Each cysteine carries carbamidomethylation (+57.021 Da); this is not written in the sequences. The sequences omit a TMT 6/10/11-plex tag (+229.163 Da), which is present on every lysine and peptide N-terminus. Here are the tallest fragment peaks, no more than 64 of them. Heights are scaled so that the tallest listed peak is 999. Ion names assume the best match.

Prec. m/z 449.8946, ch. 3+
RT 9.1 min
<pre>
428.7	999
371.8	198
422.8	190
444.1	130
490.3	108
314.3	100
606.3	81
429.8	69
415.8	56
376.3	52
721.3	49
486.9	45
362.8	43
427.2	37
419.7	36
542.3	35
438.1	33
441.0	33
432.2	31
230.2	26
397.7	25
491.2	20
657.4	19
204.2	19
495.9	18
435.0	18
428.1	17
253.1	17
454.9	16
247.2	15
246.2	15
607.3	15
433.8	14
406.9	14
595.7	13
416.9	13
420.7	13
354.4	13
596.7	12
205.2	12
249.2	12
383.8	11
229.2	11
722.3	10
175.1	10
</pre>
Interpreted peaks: 376.3 y(1); 490.3 y(2); 314.3 y(3)^2+; 371.8 y(4)^2+; 606.3 b(3); 721.3 b(4); 362.8 y(4)-H2O^2+; 444.1 precursor-H2O^3+; 607.3 b(3) isotope; 722.3 b(4) isotope
Best candidate: M[Oxidation]NDDHNK
Match probability: 99%
Monoisotopic mass: 1346.6654 Da | Precursor error: -2.6 ppm | Share of listed intensity explained: 29% | Bond coverage: 4 of 6 | Source protein: Liprin-alpha-3 (Ppfia3, P60469) | Position in protein: 422-428 | Species: Mus musculus | Stretches of unproven order: M1-D3

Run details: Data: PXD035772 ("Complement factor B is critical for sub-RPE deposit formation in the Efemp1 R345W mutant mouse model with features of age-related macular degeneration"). Source species: Mus musculus. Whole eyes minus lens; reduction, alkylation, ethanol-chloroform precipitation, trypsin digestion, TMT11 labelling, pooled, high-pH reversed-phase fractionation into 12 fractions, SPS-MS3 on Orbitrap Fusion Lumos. Peptides were generated by digestion with trypsin. For these measurements the instrument was Orbitrap Fusion Lumos and fragmentation was done by CID. Fragments were measured at unit resolution, so match them within 0.5 m/z.